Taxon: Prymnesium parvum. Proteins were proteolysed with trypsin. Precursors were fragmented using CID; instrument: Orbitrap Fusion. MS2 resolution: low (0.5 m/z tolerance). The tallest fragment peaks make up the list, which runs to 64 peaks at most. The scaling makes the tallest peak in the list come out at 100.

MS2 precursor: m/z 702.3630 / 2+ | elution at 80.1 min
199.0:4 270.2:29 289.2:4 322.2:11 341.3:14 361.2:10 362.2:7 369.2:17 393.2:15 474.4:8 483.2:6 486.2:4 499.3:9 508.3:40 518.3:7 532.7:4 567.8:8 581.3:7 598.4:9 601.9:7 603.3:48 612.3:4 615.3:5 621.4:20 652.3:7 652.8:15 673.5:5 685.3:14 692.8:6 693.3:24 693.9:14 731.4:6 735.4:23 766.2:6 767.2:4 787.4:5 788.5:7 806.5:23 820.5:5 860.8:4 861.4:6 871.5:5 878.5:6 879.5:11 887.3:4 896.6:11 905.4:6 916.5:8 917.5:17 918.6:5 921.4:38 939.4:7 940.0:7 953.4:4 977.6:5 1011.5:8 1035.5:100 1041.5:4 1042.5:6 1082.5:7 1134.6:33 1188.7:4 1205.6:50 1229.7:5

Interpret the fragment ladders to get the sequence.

Taking the precursor at m/z 702.3630 with its charge of 2+, we get a neutral mass of 1402.711 Da.

In the y series, reading runs from the C-terminus and begins at water plus a proton (19.018):
y2 322.2: +303.2 = a gap (could be F + R, or M(+15.99) + R, in either order)
y3 393.2: +71.0 = A
y4 508.3: +115.1 = D
y5 621.4: +113.1 = L/I
y6 735.4: +114.0 = N
y7 806.5: +71.1 = A
y8 921.4: +114.9 = D
y9 1035.5: +114.1 = N
y10 1134.6: +99.1 = V
y11 1205.6: +71.0 = A
Taking the last y ion from MH+ leaves 198.1 = a gap (could be P + T, or V + V, in either order)

Starting from a proton (1.007), the b series reads from the N-terminus:
b2 199.0: +198.0 = a gap (could be P + T, or V + V, in either order)
b3 270.2: +71.2 = A
b4 369.2: +99.0 = V
b5 483.2: +114.0 = N
b6 598.4: +115.2 = D
b? 896.6: +298.2 = an open gap
b? 1011.5: +114.9 = D
b? 1082.5: +71.0 = A
b? 1229.7: +147.2 = F
The gap from the last b ion to the whole peptide (MH+, less water) is 156.0, which corresponds to R

That gives <198.0>AVNDANLDAFR; these steps do not settle the rest. L = Leu or Ile.

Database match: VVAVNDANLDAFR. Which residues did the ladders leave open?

198.0 Da is VV, whose residues add up to 198.137.
Whole peptide: calculated 1402.720 Da, measured 1402.711.

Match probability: 0.99
Peak annotations: 322.2 = y2 +FR | 393.2 = y3 +A | 508.3 = y4 +D | 621.4 = y5 +L | 735.4 = y6 +N | 806.5 = y7 +A | 921.4 = y8 +D | 1035.5 = y9 +N | 518.3 = y9++ | 1134.6 = y10 +V | 567.8 = y10++ | 1205.6 = y11 +A | 652.8 = y12++ +V | 199.0 = b2 +VV | 270.2 = b3 +A | 369.2 = b4 +V | 483.2 = b5 +N | 598.4 = b6 +D | 896.6 = b9 +ANL | 1011.5 = b10 +D | 1082.5 = b11 +A | 1229.7 = b12 +F | 788.5 = y7-H2O | 581.3 = b6-NH3 | 652.3 = b7-NH3 | 878.5 = b9-H2O | 879.5 = b9-NH3 | 341.3 = a4 | 603.3 = y11++ or y5-H2O | 693.3 = parent-H2O++